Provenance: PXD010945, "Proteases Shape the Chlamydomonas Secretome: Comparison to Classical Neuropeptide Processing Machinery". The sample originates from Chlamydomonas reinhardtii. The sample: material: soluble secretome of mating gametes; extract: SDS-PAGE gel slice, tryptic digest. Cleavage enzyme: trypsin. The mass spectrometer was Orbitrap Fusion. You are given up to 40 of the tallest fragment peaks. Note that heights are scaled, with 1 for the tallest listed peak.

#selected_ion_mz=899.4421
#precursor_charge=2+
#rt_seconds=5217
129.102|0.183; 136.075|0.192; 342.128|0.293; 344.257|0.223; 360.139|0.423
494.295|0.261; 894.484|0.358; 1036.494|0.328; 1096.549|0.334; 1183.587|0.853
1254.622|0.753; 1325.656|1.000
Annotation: 494.30 is y4, 894.48 is y8, 1096.55 is y10 +SD, 1183.59 is y11 +S, 1254.62 is y12 +A, 1325.66 is y13 +A, 360.14 is b3 +EET, 129.10 is y1-H2O, 342.13 is b3-H2O, 136.08 is imm(Y)
Shortlist:
#1 EETLAASSDGTELALYK 90%
Modifications: none
Molecular formula: C77H124N18O31
Theoretical neutral mass: 1796.8680 Da
Error: +0.9 ppm
Cleavages seen: 7 of 16
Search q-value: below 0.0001
Order taken from the database: E1-T3, S8-D9, G10-L13, A14-K17